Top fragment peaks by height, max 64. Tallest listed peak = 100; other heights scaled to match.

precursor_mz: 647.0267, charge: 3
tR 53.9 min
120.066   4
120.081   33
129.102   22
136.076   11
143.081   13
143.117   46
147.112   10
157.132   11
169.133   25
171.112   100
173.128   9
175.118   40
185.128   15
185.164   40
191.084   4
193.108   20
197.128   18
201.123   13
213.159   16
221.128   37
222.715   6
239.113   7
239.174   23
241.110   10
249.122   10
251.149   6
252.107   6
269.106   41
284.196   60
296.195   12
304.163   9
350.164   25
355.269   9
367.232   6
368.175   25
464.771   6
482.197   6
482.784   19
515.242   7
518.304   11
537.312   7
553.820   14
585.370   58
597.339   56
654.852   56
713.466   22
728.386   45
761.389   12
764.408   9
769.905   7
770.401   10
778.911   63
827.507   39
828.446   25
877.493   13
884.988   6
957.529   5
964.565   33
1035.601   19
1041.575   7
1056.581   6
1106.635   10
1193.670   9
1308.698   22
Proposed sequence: VALVTFN[Deamidated]SAAHNKPSLIR 99%
Monoisotopic mass: 1938.0687 Da
Explained intensity: 73%
Cleavages seen: 14 of 17
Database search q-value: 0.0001
Protein match: Cullin-associated NEDD8-dissociated protein 1 (Cand1, Q6ZQ38)
Species: Mus musculus
Neutral mass: 1938.058 Da
Residues the ladder does not order: V1-A2, P14-S15
Ions assigned: 171.11 = b2; 778.91 = y14 2+; 284.20 = b3; 585.37 = y5; 597.34 = y11 2+; 654.85 = y12 2+; 143.12 = a2; 728.39 = y13 2+; 185.16 = internal LV-CO; 175.12 = y1; 827.51 = y7; 221.13 = internal TF-CO; 964.57 = y8; 120.08 = F immonium; 828.45 = y15 2+; 1308.70 = y12; 713.47 = y6; 482.78 = y8 2+; 1035.60 = y9; 213.16 = internal LV; 185.13 = internal AL; 553.82 = y10 2+; 201.12 = internal VT; 143.08 = internal AA; 761.39 = b15-NH3 2+; 518.30 = y9 2+; 157.13 = internal AL-CO; 1106.64 = y10; 249.12 = internal TF; 770.40 = y14-NH3 2+; 173.13 = internal VT-CO; 1193.67 = y11; 769.91 = b15 2+; 884.99 = y16 2+; 252.11 = internal HN

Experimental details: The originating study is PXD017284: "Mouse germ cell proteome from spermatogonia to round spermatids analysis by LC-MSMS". The sample was obtained from Mus musculus. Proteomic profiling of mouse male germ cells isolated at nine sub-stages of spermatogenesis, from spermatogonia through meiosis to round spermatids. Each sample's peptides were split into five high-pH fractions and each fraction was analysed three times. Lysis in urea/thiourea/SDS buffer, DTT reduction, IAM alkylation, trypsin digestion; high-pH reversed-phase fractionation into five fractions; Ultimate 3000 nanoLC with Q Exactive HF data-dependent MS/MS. Protease for the digest: trypsin. Spectra were recorded on Q Exactive HF using HCD fragmentation.